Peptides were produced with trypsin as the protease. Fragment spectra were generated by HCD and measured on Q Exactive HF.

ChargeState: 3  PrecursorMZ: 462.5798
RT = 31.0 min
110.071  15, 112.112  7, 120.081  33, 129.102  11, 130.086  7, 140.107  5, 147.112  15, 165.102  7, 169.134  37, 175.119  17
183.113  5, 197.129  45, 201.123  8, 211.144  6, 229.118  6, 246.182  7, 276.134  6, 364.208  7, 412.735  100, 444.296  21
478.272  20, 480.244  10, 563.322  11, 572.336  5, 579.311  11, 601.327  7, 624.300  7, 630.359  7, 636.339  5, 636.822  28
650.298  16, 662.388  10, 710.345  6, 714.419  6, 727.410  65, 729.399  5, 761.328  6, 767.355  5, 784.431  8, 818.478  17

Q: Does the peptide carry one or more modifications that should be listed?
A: No, there is none to report.

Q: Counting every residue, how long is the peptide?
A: 13 residues.

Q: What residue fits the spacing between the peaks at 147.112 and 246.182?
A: It works out to 99.070, which fits valine (V) (residue mass 99.068).

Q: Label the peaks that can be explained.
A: 147.112 = y1 +K, 246.182 = y2 +V, 563.322 = y5 +GPY, 662.388 = y6 +V, 818.478 = y8 +GV, 478.272 = y9^2 +H, 579.311 = y11^2 +AM, 636.822 = y12^2 +D, 229.118 = b2 +LD, 129.102 = y1-18, 130.086 = y1-17, 480.244 = b10-18^2, 201.123 = a2, 110.071 = imm. H

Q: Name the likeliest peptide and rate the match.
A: LDAMHGVVGPYVK 0.99

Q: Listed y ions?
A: y1, y2, y5, y6, y8, y9, y11 and y12.

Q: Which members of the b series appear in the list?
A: b2.